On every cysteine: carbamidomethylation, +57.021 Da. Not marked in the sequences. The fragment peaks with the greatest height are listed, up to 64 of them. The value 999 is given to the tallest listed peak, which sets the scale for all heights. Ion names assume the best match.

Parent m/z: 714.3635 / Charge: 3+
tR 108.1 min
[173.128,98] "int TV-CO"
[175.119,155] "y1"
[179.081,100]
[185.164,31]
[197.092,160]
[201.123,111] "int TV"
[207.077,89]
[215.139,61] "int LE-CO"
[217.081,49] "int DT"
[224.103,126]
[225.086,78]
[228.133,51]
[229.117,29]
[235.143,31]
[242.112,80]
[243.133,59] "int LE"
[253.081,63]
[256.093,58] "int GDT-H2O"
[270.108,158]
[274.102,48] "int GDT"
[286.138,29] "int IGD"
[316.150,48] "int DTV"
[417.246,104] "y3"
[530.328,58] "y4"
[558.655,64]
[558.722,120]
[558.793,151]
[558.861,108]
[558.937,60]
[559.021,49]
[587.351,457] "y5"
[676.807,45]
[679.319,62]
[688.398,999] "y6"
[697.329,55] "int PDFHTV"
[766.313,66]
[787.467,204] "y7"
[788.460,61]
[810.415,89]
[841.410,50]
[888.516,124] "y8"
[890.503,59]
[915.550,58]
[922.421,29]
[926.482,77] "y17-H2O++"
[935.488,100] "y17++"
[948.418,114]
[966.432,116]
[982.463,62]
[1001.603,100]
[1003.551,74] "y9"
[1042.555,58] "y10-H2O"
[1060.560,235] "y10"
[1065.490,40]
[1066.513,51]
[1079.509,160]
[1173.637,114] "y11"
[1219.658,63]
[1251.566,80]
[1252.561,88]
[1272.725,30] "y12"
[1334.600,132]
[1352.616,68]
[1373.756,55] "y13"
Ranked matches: {"[Acetyl]-QTPDFHTVIGDTVTGLLER": "99%"}
Formula: C94H149N25O32; Calculated monoisotopic mass: 2140.0800 Da; Bond coverage: 13 of 18; Organism: Homo sapiens; Order not shown by the fragments: Q1-T2, P3-H6, L17-E18

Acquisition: Source species: Homo sapiens. The sample: strain: NB4; material: cells; medium: RPMI-1640; method: label-free nanoLC-MS/MS, Q Exactive, Top10 HCD. Protease used: trypsin. Frag. method: HCD.